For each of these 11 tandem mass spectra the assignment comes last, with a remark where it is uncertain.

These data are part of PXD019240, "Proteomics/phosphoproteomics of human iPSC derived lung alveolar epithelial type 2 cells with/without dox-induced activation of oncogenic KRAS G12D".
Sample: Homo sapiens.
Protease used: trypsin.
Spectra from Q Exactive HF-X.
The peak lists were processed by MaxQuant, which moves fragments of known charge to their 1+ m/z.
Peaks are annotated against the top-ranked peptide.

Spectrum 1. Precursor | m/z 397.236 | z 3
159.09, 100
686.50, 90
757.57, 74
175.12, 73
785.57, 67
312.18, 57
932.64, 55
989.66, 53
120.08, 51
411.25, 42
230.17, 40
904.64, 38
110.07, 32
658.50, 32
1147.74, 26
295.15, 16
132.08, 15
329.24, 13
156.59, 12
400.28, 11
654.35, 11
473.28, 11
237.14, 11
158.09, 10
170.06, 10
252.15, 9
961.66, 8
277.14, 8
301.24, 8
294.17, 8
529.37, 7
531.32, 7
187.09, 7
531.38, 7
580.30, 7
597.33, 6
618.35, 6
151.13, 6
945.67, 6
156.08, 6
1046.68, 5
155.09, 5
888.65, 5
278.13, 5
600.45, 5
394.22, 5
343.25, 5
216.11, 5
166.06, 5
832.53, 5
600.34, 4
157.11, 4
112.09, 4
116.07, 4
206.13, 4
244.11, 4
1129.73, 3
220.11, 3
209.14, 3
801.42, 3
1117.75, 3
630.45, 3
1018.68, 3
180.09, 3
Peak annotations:
y1	175.12
y4	473.28
b1	343.25
b2	400.28
b3	531.32
b4	618.35
y1-H2O	157.11
y1-NH3	158.09
b4-H2O	600.34
immonium R-NH3	112.09
whole tag	230.17
Peptide: (+229.16)-IGMSVNAIR - very likely
Explained intensity: 15% | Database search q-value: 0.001 | Protein: Transcription elongation factor A protein 1 (TCEA1, P23193) | Order taken from the database: N6-I8

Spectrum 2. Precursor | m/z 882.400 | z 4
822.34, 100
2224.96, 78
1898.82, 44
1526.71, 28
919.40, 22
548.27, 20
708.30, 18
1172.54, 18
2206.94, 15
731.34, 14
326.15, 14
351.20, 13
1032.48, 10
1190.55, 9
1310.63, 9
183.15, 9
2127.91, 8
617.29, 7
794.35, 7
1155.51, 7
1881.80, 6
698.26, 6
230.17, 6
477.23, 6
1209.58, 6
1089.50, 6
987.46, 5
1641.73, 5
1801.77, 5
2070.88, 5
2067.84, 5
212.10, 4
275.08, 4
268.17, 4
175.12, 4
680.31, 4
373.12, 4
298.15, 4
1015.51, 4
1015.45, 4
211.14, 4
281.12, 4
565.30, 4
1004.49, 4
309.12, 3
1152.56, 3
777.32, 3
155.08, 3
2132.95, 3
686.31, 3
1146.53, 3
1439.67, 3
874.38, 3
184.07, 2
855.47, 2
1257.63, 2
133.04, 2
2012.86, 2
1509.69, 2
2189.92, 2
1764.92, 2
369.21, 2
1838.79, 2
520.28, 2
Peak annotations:
y1	175.12
y4	855.47
y5	1015.51
y6	1152.56
y7	1209.58
y8	1310.63
y9	1439.67
y10	1526.71
y11	1641.73
y12	1801.77
y13	1898.82
y14	2012.86
b2	477.23
b3	548.27
b4	708.30
b5	822.34
b6	919.40
b7	1032.48
b8	1089.50
b9	1190.55
y10-NH3	1509.69
y13-NH3	1881.80
y17-NH3	2206.94
b7-NH3	1015.45
b9-H2O	1172.54
b18-NH3	2070.88
a3	520.28
a4	680.31
a5	794.35
a7	1004.49
int(PG)	155.08
int(PL-CO)	183.15
int(PL)	211.14
int(NP)	212.10
int(PLG)	268.17
int(C(+57.02)N)	275.08
int(PGGN)	326.15
int(PLGT)	369.21
int(PC(+57.02)D)	373.12
immonium C(cam)	133.04
whole tag	230.17
Peptide: (+229.16)-SC(+57.02)AC(+57.02)NPLGTIPGGNPC(+57.02)DSETGHC(+57.02)YC(+57.02)K(+229.16)R - near certain
Explained intensity: 70% | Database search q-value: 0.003 | Protein: Laminin subunit beta-1 (LAMB1, P07942) | Order taken from the database: S1-C2, I10-G13, Y24-K26

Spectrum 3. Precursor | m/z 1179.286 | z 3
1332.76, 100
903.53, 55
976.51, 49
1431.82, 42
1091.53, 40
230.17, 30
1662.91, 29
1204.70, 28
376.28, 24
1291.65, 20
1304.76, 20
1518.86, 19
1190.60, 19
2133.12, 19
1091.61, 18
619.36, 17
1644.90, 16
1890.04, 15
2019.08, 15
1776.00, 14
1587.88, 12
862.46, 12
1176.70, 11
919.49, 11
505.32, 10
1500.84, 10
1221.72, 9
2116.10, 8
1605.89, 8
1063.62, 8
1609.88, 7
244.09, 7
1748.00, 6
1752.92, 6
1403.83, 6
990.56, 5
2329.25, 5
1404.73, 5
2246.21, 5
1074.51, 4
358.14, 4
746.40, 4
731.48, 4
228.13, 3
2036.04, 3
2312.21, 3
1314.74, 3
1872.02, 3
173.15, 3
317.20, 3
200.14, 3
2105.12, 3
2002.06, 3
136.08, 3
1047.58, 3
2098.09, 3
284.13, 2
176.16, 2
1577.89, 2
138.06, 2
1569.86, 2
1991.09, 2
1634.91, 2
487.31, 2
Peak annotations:
y1	376.28
y2	505.32
y3	619.36
y5	862.46
y6	919.49
y7	976.51
b1	317.20
b3	731.48
b5	903.53
b6	990.56
b7	1091.61
b8	1204.70
b9	1332.76
b10	1431.82
b11	1518.86
b12	1605.89
b13	1662.91
b14	1776.00
b15	1890.04
b16	2019.08
b17	2133.12
b18	2246.21
y2-H2O	487.31
b9-H2O	1314.74
b11-H2O	1500.84
b12-H2O	1587.88
b13-H2O	1644.90
b15-H2O	1872.02
b16-NH3	2002.06
b17-NH3	2116.10
b19-H2O	2329.25
a7	1063.62
a8	1176.70
a9	1304.76
a10	1403.83
a12	1577.89
a13	1634.91
a14	1748.00
a16	1991.09
a17	2105.12
int(QV-CO)	200.14
int(QV)	228.13
int(NE)	244.09
int(NEN)	358.14
whole tag	230.17
Peptide: (+229.16)-SGK(+229.16)GDSTLQVSSGLNENLTVNGGGWNEK(+229.16) - near certain
Explained intensity: 83% | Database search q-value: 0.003 | Protein: Protein LYRIC (MTDH, Q86UE4) | Order taken from the database: G2-K3, G4-D5, T19-N21, G24-W25

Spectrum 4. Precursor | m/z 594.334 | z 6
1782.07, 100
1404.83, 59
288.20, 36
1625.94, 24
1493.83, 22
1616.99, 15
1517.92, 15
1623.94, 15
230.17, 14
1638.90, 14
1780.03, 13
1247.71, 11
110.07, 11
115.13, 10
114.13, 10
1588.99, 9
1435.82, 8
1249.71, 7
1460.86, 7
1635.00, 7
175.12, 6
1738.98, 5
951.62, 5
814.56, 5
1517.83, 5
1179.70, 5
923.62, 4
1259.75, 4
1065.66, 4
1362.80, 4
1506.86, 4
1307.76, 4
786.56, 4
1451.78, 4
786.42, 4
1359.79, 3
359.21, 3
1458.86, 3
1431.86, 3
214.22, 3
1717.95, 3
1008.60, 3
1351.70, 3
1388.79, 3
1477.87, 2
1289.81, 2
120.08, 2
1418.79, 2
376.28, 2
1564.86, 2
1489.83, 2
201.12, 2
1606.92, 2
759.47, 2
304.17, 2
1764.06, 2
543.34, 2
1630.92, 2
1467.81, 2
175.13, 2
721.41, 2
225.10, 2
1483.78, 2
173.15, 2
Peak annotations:
y1	175.12
y9	1259.75
y10	1388.79
y11	1517.83
y12	1630.92
y13	1717.95
b3	814.56
b4	951.62
b5	1065.66
b6	1179.70
b7	1307.76
b8	1435.82
b9	1506.86
b8-NH3	1418.79
b9-NH3	1489.83
a3	786.56
a4	923.62
immonium H	110.07
whole tag	230.17
Peptide: (+229.16)-INK(+229.16)HNNQQALSHSIEEGLK(+229.16)IQAMNR - very likely
Explained intensity: 17% | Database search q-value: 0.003 | Protein: E3 ubiquitin-protein ligase RING2 (RNF2, Q99496) | Order taken from the database: I1-K3, L10-H12, G17-N24

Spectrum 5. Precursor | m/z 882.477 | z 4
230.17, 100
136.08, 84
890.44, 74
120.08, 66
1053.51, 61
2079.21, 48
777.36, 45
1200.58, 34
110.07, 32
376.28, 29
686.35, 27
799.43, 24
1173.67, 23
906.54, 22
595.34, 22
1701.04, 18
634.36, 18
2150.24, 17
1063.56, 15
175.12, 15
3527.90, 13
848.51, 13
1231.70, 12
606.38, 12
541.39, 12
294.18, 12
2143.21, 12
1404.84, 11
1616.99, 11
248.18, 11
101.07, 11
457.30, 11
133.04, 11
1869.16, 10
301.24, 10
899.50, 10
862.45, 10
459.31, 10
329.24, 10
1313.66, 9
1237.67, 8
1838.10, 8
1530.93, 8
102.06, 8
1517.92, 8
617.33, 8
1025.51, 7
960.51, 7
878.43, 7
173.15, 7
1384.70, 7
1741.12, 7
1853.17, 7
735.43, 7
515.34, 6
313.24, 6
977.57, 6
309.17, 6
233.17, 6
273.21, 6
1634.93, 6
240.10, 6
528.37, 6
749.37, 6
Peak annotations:
y1	376.28
y8	1237.67
y15	2143.21
b1	329.24
b2	457.30
b3	617.33
b4	777.36
b5	890.44
b6	1053.51
b7	1200.58
b8	1313.66
b9	1384.70
y2-CH4SO	459.31
y3-CH4SO	606.38
y4-CH4SO	735.43
y5-CH4SO	848.51
y8-CH4SO	1173.67
y9-CH4SO	1530.93
y11-CH4SO	1701.04
y12-CH4SO	1838.10
y15-CH4SO	2079.21
y16-CH4SO	2150.24
a1	301.24
a4	749.37
a5	862.45
a6	1025.51
int(GLK(+229.16))	528.37
immonium Q	101.07
immonium E	102.06
immonium H	110.07
immonium F	120.08
immonium C(cam)	133.04
immonium Y	136.08
whole tag	230.17
Peptide: (+229.16)-VQC(+57.02)C(+57.02)LYFIAPSGHGLK(+229.16)PLDIEFM(+15.99)K(+229.16) - near certain
Explained intensity: 71% | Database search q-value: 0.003 | Protein: Septin-7 (SEPTIN7, Q16181) | Order taken from the database: P10-K16, P17-M23

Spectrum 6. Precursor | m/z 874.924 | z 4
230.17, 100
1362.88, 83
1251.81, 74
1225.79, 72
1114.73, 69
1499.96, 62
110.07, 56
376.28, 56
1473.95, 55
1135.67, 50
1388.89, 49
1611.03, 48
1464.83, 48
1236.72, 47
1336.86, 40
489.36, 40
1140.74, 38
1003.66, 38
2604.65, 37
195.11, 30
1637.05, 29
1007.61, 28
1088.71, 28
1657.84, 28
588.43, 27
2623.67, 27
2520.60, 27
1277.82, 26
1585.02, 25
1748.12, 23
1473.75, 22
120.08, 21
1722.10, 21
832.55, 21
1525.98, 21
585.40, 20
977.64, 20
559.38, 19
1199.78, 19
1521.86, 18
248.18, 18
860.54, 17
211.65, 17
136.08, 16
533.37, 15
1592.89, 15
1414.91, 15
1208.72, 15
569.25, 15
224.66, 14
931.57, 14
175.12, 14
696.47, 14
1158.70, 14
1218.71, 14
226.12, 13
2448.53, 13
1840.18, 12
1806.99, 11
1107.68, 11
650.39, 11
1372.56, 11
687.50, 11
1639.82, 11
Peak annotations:
y1	175.12
y4	569.25
b11	1473.75
b13	1657.84
b13-H2O	1639.82
immonium H	110.07
immonium F	120.08
whole tag	230.17
Peptide: (+229.16)-DAMGRPFIQNNPSIPAGFHDLGFTDFSC(+57.02)R - toss-up

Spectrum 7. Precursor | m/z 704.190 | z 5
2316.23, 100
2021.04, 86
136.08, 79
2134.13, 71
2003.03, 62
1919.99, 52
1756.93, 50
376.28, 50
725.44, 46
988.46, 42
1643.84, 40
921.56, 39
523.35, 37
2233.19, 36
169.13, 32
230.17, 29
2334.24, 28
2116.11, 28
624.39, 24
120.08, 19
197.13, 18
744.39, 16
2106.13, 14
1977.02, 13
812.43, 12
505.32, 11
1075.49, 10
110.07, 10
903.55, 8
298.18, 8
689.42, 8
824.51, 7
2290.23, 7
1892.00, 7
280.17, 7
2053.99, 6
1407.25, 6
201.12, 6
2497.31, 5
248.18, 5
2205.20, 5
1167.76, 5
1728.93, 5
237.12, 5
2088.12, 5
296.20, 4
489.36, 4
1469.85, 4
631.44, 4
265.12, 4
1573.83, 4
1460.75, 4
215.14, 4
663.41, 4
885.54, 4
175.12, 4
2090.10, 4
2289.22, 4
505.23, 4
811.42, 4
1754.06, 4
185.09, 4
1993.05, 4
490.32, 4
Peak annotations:
y1	376.28
y2	523.35
y3	624.39
y4	725.44
y5	824.51
y6	921.56
b4	744.39
b6	988.46
b7	1075.49
b10	1643.84
b11	1756.93
b12	1919.99
b13	2021.04
b14	2134.13
b15	2233.19
b16	2334.24
b17	2497.31
y6-H2O	903.55
b13-H2O	2003.03
b14-H2O	2116.11
b16-H2O	2316.23
a11	1728.93
a12	1892.00
a13	1993.05
a14	2106.13
a15	2205.20
int(VP-CO)	169.13
int(SP)	185.09
int(VP)	197.13
int(VT)	201.12
int(TL)	215.14
int(YT-CO)	237.12
int(YT)	265.12
int(PVT-H2O)	280.17
int(VPV)	296.20
int(PVT)	298.18
immonium F	120.08
immonium Y	136.08
whole tag	230.17
Peptide: (+229.16)-RNEDEDSPNK(+229.16)LYTLVTYVPVTTFK(+229.16) - near certain
Explained intensity: 88% | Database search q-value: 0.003 | Protein: Large ribosomal subunit protein eL31 (RPL31, P62899) | Order taken from the database: R1-D4, E5-D6, P8-K10

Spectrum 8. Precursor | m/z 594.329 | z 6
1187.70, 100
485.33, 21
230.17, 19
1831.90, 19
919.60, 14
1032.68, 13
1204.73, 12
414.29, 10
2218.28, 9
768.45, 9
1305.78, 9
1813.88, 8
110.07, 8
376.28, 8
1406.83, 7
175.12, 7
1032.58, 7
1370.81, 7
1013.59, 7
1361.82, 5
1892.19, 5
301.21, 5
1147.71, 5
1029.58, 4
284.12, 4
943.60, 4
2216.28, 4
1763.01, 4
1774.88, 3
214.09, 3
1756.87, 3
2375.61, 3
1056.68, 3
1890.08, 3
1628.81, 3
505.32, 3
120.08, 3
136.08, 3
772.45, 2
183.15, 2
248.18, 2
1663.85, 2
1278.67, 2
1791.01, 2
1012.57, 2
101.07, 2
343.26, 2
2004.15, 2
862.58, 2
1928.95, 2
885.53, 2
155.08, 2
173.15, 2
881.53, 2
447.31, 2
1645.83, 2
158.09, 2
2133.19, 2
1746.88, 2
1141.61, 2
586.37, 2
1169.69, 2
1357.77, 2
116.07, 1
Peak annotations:
y1	376.28
y2	505.32
y3	862.58
y4	919.60
y5	1032.68
y6	1147.71
y7	1204.73
y8	1305.78
y9	1406.83
b1	301.21
b2	414.29
b3	485.33
b6	768.45
b7	881.53
b8	1012.57
b9	1141.61
b10	1278.67
b15	1774.88
b16	1831.90
b17	1928.95
y7-NH3	1187.70
y13-NH3(2+)	885.53
b14-H2O	1628.81
b15-H2O	1756.87
b16-H2O	1813.88
a15	1746.88
int(GP)	155.08
int(PAD)	284.12
immonium Q	101.07
immonium H	110.07
whole tag	230.17
Peptide: (+229.16)-ALAPADLMEHHSGSQGPLLTTGDLGK(+229.16)EK(+229.16) - near certain
Explained intensity: 73% | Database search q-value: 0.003 | Protein: Mediator of RNA polymerase II transcription subunit 1 (MED1, Q15648) | Order taken from the database: P4-D6, H11-Q15

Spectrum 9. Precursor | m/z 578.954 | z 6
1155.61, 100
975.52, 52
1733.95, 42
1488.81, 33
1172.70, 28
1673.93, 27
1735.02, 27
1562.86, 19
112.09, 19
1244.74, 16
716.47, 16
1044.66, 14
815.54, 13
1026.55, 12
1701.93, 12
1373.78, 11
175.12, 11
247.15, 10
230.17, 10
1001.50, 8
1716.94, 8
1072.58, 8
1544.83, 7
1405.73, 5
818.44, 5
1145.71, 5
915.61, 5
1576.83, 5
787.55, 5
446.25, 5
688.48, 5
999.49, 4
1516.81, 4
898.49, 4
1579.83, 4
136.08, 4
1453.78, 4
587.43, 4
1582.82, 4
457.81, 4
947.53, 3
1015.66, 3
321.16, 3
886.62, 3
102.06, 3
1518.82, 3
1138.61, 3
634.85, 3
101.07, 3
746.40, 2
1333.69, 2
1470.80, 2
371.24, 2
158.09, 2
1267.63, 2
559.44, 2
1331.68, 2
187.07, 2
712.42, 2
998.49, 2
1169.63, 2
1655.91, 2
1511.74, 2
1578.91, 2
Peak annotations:
y1	175.12
y3	371.24
y6	712.42
y8	898.49
y10	1026.55
y15	1511.74
b6	975.52
b7	1072.58
b8	1169.63
b9(2+)	634.85
b11	1453.78
b12	1582.82
y1-NH3	158.09
b16-NH3(2+)	999.49
a6	947.53
immonium Q	101.07
immonium E	102.06
immonium R-NH3	112.09
immonium Y	136.08
whole tag	230.17
Peptide: (+229.16)-RPQYSNPPVQGEVM(+15.99)EGADNQGAGEQGRPVR - very likely
Explained intensity: 24% | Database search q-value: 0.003 | Protein: Y-box-binding protein 1 (YBX1, P67809) | Order taken from the database: R1-N6, Q10-G11, V13-E15, G16-Q20, G21-A22, G23-E24, Q25-R27, P28-V29

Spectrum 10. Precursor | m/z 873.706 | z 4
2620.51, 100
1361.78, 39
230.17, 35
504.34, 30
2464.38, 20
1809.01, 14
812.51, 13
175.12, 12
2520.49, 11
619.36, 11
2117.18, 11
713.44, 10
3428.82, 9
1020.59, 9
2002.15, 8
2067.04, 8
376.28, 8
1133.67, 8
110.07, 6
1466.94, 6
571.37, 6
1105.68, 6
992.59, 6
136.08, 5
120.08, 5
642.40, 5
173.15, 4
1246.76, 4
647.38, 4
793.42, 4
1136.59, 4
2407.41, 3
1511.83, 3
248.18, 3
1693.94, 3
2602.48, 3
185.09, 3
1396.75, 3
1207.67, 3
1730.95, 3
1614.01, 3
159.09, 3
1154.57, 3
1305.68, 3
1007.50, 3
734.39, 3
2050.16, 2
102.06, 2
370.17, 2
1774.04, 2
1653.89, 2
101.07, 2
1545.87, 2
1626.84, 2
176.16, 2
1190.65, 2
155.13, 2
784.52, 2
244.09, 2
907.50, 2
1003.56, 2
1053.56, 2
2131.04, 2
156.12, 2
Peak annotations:
y1	175.12
y6	1053.56
y16	2131.04
b3	647.38
b5	907.50
b6	1020.59
b7	1133.67
b8	1246.76
b9	1361.78
b11	1545.87
b13	1730.95
y7-CH4SO	1136.59
y9-CH4SO	1396.75
y11-CH4SO	1626.84
y16-CH4SO	2067.04
b4-NH3	793.42
b6-NH3	1003.56
a6	992.59
a7	1105.68
int(PSGQ)	370.17
immonium Q	101.07
immonium E	102.06
immonium F	120.08
immonium Y	136.08
whole tag	230.17
Peptide: (+229.16)-FNRYPLIIDPSGQATEFIM(+15.99)NEYK(+229.16)DR - very likely
Explained intensity: 34% | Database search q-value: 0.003 | Protein: Cytoplasmic dynein 1 heavy chain 1 (DYNC1H1, Q14204) | Order taken from the database: F1-R3, Y4-P5, P10-S11, G12-Q13, A14-M19, N20-D24

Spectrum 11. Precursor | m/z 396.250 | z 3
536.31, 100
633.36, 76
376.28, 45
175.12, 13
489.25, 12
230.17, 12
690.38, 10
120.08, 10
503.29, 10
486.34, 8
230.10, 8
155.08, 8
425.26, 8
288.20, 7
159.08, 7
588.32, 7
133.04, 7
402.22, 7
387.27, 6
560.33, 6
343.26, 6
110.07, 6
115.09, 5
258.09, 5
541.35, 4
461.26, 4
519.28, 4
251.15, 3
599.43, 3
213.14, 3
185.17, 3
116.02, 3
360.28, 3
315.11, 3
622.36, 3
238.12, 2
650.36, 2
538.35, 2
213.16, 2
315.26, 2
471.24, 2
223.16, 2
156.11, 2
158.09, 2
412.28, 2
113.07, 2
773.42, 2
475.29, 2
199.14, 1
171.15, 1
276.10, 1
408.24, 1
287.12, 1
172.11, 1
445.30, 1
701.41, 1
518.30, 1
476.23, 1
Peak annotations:
y1	175.12
y2	288.20
y3	387.27
y4	486.34
y5	599.43
b2	402.22
b3	489.25
b4	588.32
b5	701.41
y1-NH3	158.09
b3-H2O	471.24
a3	461.26
a4	560.33
whole tag	230.17
Peptide: (+229.16)-GDSVIVVLR - near certain
Explained intensity: 20% | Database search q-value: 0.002 | Protein: Small nuclear ribonucleoprotein Sm D2 (SNRPD2, P62316) | Order taken from the database: G1-D2